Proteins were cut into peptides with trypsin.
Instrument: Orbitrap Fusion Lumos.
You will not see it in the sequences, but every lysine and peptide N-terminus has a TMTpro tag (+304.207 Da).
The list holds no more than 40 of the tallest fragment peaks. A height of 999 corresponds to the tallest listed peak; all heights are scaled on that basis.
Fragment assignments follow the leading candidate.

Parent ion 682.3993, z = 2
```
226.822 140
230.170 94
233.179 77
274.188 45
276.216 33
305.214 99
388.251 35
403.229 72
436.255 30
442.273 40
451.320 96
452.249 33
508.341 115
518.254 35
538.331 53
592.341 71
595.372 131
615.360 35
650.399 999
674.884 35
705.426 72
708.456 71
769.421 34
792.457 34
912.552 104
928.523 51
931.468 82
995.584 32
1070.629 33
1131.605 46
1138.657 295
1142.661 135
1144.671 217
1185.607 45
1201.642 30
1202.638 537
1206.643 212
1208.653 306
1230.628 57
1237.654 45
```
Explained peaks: 451.320 y1; 508.341 y2; 595.372 y3; 708.456 y4; 912.552 y6; 452.249 b1; 769.421 b4; 592.341 b3-CH4SO; 705.426 b4-CH4SO; 792.457 b5-CH4SO; 650.399 precursor-CH4SO^2; 305.214 intact tag
Sequence: M[Oxidation]GFLSGK
Reliability: 90%
Calculated monoisotopic mass: 1362.7827 Da; Precursor error: +1.0 ppm; Share of listed intensity explained: 40%; Bonds covered: 5 of 6; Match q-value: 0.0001